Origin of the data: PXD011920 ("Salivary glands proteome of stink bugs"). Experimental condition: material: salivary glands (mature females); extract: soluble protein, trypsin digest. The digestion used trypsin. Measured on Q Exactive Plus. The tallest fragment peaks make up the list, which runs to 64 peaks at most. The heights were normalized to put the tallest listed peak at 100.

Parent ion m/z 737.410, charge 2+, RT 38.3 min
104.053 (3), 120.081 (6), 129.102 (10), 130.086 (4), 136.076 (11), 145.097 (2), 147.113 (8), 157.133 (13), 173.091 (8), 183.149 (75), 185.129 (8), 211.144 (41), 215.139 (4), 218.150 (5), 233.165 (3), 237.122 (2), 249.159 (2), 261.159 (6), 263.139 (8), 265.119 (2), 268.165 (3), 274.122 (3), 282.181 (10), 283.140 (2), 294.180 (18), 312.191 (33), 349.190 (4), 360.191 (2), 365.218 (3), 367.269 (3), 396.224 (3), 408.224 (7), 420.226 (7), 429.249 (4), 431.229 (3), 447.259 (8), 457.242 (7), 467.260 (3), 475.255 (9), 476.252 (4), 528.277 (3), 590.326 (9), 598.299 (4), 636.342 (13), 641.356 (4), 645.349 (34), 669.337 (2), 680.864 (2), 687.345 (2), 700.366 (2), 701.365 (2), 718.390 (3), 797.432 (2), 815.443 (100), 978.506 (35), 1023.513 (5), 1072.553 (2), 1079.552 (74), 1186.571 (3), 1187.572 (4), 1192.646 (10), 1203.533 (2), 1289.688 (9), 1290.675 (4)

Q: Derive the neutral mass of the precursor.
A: In daltons, 1472.805, from (m/z − 1.00728) × 2.

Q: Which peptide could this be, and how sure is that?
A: LAPITYPQGLAMAK
Confidence: confident, 99%
Alternatives: n/a

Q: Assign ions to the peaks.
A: 104.053 [imm. M], 129.102 [y(1)-H2O], 130.086 [y(1)-NH3], 136.076 [imm. Y], 147.113 [y(1)], 157.133 [a(2)], 183.149 [internal-PI-CO], 185.129 [b(2)], 211.144 [internal-PI], 215.139 [internal-IT], 218.150 [y(2)], 237.122 [internal-TY-CO], 265.119 [internal-TY], 274.122 [internal-AMA], 282.181 [b(3)], 283.140 [internal-PQG], 294.180 [internal-PIT-H2O], 312.191 [internal-PIT], 349.190 [y(3)], 396.224 [internal-PQGL], 408.224 [y(8)^2], 420.226 [y(4)], 467.260 [internal-PQGLA], 475.255 [internal-PITY], 590.326 [y(6)], 598.299 [internal-PQGLAM], 636.342 [y(12)-H2O^2], 645.349 [y(12)^2], 680.864 [y(13)^2], 700.366 [internal-PITYPQ], 701.365 [y(7)-NH3], 718.390 [y(7)], 815.443 [y(8)], 978.506 [y(9)], 1079.552 [y(10)], 1192.646 [y(11)], 1289.688 [y(12)]